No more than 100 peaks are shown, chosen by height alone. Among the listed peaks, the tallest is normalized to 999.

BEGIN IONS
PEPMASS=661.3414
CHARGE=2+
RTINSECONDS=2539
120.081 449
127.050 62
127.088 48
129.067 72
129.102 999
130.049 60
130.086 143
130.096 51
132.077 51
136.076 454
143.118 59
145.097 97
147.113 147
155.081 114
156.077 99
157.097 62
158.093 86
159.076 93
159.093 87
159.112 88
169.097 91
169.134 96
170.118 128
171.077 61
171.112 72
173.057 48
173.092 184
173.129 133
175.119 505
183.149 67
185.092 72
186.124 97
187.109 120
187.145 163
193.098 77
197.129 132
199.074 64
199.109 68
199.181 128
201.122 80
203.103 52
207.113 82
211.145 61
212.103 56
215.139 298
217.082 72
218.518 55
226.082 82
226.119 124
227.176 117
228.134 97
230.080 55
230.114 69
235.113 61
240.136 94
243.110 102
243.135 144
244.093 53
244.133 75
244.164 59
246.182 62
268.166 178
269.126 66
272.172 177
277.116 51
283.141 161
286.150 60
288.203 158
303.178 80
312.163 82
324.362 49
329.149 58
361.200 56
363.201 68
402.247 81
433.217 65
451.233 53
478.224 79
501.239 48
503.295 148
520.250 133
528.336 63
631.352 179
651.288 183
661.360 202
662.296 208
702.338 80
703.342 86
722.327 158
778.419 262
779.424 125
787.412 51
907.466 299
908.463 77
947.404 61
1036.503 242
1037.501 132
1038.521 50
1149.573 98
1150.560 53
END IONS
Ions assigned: 175.119: y1 +R | 303.178: y2 +Q | 402.247: y3 +V | 503.295: y4 +T | 631.352: y5 +Q | 778.419: y6 +F | 907.466: y7 +E | 1036.503: y8 +E | 173.092: b2 +AT | 158.093: y1-NH3 | 286.150: y2-NH3 | 155.081: b2-H2O | 268.166: b3-H2O | 145.097: a2 | 120.081: Imm-F | 779.424: y6+i | 908.463: y7+i | 1037.501: y8+i
Rank 1: ATLEEFQTVQR 0.99
Monoisotopic mass: 1320.6674 Da | Mass error: +0.7 ppm | Matched intensity: 27% | Bonds covered: 9 of 10 | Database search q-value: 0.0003 | Residues whose order the peaks leave open: A1-T2

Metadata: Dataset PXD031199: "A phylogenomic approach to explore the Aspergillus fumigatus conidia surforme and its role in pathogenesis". Sample conditions: material: conidial surface peptides (trypsin shaving); medium: potato dextrose agar. The enzyme used for digestion was trypsin. The instrument was Q Exactive HF.